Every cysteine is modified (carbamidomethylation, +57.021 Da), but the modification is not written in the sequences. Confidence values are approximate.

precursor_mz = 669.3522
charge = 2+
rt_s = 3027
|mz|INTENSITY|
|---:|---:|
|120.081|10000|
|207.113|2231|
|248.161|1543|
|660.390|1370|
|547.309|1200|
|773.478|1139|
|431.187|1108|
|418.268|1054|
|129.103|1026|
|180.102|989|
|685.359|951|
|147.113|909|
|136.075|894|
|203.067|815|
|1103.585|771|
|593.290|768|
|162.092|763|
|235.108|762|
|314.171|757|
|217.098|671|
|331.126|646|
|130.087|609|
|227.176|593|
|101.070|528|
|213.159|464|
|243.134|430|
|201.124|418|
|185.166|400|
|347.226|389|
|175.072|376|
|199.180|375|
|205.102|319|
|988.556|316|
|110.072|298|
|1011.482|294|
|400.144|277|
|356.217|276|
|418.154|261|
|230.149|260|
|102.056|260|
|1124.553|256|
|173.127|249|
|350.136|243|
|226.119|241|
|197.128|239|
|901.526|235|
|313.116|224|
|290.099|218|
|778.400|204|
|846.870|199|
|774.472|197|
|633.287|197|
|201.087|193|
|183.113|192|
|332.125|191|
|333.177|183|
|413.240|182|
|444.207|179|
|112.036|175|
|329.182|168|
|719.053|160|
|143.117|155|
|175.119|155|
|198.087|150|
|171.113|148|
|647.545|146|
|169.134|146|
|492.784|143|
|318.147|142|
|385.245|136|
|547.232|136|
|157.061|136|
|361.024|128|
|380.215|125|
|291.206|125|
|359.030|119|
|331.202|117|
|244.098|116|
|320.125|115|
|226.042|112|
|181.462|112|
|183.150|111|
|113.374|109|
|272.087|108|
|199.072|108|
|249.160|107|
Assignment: FSDSQIIEAVTK
Est. probability: 0.99
Could also be: none close
Modified residues: none
Theoretical neutral mass: 1336.6874 Da
Bonds covered: 10 of 11
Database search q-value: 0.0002
Fragment matches:
  101.070 Q immonium
  102.056 E immonium
  120.081 F immonium
  129.103 y1-H2O
  130.087 y1-NH3
  143.117 internal AV-CO
  147.113 y1
  171.113 internal AV
  173.127 internal VT-CO
  175.072 internal SD-CO
  183.113 internal VT-H2O
  199.180 internal II-CO
  201.087 internal EA
  201.124 internal VT
  203.067 internal SD
  207.113 a2
  217.098 b2-H2O
  227.176 internal II
  230.149 y2-H2O
  235.108 b2
  243.134 internal IE
  248.161 y2
  272.087 internal SDS-H2O
  290.099 internal SDS
  313.116 internal DSQ-H2O
  314.171 internal IEA
  329.182 internal SQI
  331.126 internal DSQ
  332.125 b3-H2O
  347.226 y3
  350.136 b3
  356.217 internal IIE
  413.240 internal IEAV
  418.154 internal SDSQ
  418.268 y4
  444.207 internal DSQI
  547.309 y5
  660.390 y6
  773.478 y7
  901.526 y8
  988.556 y9
  1103.585 y10

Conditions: Recorded for this sample: organism: Treponema pedis; material: cell pellet. Digest: trypsin. Acquisition instrument: Q Exactive.